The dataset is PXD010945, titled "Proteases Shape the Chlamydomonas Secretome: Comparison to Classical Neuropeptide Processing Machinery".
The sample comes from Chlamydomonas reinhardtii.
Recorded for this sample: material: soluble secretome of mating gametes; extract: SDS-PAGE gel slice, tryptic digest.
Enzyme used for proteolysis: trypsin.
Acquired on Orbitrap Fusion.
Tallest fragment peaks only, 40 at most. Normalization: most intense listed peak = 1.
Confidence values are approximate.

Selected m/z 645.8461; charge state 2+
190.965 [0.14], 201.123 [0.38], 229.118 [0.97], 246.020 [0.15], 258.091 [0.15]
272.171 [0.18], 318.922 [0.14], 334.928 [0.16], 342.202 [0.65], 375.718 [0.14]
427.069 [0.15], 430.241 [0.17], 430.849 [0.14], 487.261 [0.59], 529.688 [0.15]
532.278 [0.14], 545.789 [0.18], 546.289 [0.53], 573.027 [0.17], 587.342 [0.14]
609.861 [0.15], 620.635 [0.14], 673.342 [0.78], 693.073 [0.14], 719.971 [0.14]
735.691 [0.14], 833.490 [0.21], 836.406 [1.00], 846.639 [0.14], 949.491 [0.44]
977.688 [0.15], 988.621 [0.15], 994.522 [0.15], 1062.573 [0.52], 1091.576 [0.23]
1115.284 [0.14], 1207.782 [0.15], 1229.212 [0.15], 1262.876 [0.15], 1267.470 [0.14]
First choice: VELLYWGSAPR, almost certain, 99%
Elemental formula: C61H91N15O16
Mass error: +0.6 ppm
From protein: pullulanase (CHLRE_11g476650v5, A0A2K3D8D2)
Location: 360-370
Protein's organism: Chlamydomonas reinhardtii
What each peak is:
201.123,a2
229.118,b2
272.171,y2
342.202,b3
430.241,y4
487.261,y5
673.342,y6
836.406,y7
949.491,y8
1062.573,y9